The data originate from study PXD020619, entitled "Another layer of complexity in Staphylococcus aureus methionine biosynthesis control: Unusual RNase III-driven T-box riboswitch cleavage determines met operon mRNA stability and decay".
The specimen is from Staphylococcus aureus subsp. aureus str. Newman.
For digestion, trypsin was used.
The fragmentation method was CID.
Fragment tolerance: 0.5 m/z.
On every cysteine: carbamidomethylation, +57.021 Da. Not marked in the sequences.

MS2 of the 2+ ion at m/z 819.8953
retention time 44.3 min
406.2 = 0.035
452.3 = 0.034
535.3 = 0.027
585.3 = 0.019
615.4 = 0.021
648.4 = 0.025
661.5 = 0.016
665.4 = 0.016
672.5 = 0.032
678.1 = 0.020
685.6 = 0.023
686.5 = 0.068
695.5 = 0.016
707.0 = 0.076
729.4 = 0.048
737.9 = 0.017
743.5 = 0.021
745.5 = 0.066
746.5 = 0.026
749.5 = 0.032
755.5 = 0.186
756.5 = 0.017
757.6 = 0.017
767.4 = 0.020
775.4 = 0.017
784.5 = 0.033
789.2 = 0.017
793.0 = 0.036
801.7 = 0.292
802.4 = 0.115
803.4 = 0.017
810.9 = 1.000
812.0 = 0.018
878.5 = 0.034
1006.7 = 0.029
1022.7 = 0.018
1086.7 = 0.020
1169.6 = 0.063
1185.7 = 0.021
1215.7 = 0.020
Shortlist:
1) EPGGEYKETIETGTK - 99%
PTMs: none; Matched intensity: 61%; Cleavages seen: 9 of 14; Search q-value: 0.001; Source protein: Dihydroorotase (pyrC, P65905)
Matched peaks:
406.2 → y_4+
452.3 → b_5-H2O+
535.3 → y_5+
615.4 → b_6-H2O+
648.4 → y_6+
707.0 → y_13++
743.5 → b_7-H2O+
749.5 → y_7+
755.5 → y_14++
810.9 → p-H2O++
878.5 → y_8+
1006.7 → y_9+
1169.6 → y_10+
1215.7 → b_11-H2O+